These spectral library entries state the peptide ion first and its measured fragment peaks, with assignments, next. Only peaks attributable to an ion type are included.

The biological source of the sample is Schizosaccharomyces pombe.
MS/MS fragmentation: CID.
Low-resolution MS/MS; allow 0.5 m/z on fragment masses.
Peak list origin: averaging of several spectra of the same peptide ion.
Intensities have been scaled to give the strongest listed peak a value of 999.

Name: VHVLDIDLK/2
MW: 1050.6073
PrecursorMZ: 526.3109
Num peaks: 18
237.2 394 b2
242.2 78 y2-H2O
260.2 299 y2
336.2 237 b3
449.3 71 b4
476.9 249 y8(2+)
488.3 145 y4
564.4 156 b5
565.6 61 b5 iso1
603.5 80 y5
677.5 85 b6
716.5 294 y6
717.4 76 y6 iso1
792.4 556 b7
793.5 211 b7 iso1
815.4 999 y7
816.5 210 y7 iso1
905.6 46 b8
Estimated confidence: very high, 99%

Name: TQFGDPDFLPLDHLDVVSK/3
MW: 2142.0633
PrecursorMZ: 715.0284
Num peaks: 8
230.1 39 b2
549.3 16 b5
692.0 26 y12(2+)
797.9 219 y14(2+)
884.2 179 y16(2+)
957.7 999 y17(2+)
1122.5 50 y10
1123.6 21 y10 iso1
Estimated confidence: very high, 99%